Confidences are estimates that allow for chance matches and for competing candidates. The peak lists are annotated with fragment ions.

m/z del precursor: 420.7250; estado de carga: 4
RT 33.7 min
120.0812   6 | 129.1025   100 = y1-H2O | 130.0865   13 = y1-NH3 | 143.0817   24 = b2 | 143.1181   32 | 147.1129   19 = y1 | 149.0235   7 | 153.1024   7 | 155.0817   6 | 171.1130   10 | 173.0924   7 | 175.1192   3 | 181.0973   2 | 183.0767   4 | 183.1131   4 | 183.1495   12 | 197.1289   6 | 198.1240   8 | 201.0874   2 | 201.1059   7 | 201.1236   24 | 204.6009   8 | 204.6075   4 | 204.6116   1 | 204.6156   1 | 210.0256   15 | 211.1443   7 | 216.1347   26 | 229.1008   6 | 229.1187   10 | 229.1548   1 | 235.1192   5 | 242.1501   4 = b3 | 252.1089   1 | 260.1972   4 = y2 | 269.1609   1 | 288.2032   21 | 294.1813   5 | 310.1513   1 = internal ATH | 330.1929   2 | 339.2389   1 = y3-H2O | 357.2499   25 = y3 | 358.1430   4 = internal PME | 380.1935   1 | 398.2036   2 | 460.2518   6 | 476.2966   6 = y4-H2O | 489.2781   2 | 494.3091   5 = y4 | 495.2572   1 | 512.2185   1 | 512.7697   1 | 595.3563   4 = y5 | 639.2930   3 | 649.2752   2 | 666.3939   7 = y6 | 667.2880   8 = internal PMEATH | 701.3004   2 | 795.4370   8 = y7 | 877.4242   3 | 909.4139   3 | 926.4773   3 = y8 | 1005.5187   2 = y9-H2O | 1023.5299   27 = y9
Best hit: AAVEASKPMEATHPIK [confident]
Mods: none
Theoretical neutral mass: 1678.8712 Da
Mass error: -0.2 ppm
Intensity explained: 48%
Backbone bonds with an ion: 11 of 15
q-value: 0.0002
Measured neutral mass: 1678.871 Da

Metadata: Protein cleavage by trypsin. The experiment used Q Exactive as its mass spectrometer.